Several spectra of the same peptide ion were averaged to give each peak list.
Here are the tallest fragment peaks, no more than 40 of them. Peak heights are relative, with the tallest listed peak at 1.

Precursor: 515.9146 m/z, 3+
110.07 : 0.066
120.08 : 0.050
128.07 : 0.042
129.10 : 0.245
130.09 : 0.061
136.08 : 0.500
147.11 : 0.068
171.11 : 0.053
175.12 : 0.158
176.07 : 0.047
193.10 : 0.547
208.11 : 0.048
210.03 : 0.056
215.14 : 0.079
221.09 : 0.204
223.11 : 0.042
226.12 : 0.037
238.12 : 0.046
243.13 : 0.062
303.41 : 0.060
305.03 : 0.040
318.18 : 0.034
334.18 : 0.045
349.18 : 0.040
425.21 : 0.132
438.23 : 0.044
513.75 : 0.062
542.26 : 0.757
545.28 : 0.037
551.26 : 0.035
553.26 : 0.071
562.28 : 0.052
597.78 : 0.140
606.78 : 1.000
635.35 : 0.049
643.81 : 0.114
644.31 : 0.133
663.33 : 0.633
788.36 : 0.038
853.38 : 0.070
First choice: GYIEGGVSSRDSYR - very likely, 90%
Chemical formula: C65H100N20O24; Monoisotopic mass: 1544.7219 Da; Order taken from the database: G1-Y2, G6-D11, S12-Y13
Peak annotations:
imm. Y	136.08
y1	175.12
a2	193.10
int IE-CO	215.14
b2	221.09
int IE	243.13
b3	334.18
y3	425.21
y9^2	513.75
y10^2	542.26
y11-H2O^2	597.78
y11^2	606.78
y12^2	663.33
y7-NH3	853.38

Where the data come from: In terms of species, the sample is from Escherichia coli. Fragment ions were generated by HCD.